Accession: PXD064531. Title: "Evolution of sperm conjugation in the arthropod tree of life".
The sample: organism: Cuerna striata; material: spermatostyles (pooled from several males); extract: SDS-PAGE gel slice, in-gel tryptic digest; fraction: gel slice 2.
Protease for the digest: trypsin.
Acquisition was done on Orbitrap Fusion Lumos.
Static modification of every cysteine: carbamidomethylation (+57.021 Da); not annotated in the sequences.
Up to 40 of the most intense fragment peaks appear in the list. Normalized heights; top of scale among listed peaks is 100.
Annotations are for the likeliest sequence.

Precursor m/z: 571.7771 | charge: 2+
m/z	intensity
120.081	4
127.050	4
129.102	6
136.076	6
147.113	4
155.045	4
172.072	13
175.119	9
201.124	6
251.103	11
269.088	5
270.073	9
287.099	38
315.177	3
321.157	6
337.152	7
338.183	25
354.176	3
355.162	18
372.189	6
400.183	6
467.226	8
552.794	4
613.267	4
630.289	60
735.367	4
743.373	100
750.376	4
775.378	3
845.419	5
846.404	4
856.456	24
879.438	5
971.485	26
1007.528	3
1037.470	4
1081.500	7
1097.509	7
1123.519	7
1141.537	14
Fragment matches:
175.12 y(1) +R
338.18 y(2) +Y
467.23 y(3) +E
630.29 y(4) +Y
743.37 y(5) +I
372.19 y(5)++
856.46 y(6) +I
971.49 y(7) +D
172.07 b(2) +GN
287.10 b(3) +D
400.18 b(4) +I
321.16 y(2)-NH3
613.27 y(4)-NH3
155.05 b(2)-NH3
269.09 b(3)-H2O
270.07 b(3)-NH3
136.08 imm. Y
ID: GNDIIYEYR (99%)
Monoisotopic mass: 1141.5404 Da; Backbone bonds with an ion: 7 of 8; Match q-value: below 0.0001; Measured neutral mass: 1141.540 Da